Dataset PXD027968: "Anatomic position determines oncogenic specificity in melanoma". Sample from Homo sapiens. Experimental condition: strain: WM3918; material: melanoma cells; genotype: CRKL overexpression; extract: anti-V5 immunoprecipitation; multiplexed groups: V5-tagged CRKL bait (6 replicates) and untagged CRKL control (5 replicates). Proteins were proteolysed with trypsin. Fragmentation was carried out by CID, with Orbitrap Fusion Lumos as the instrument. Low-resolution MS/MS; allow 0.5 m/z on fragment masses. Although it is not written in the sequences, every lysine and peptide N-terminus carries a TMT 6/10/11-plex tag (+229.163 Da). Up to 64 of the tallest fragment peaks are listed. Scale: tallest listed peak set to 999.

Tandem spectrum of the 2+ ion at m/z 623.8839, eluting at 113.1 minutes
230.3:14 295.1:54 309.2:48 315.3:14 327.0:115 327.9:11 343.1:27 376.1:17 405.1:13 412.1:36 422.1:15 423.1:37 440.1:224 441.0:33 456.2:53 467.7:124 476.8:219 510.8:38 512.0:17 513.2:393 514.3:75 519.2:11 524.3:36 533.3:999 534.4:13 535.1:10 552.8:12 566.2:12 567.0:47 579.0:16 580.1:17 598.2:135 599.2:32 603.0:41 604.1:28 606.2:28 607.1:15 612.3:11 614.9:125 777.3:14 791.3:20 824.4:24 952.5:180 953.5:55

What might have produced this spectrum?
ILGIPTQLY
Probability correct: 99%

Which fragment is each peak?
{"295.1": "y2", "423.1": "y3", "524.3": "y4", "343.1": "b1", "456.2": "b2", "513.2": "b3", "824.4": "b6", "952.5": "b7", "598.2": "a4", "614.9": "p-H2O++", "514.3": "b3 isotope", "953.5": "b7 isotope"}

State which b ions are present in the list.
b1, b2, b3, b6 and b7.

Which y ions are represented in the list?
y2, y3 and y4.

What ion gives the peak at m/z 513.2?
The peak at m/z 513.2 is b3: the first 3 residues (ILG), charge 1+.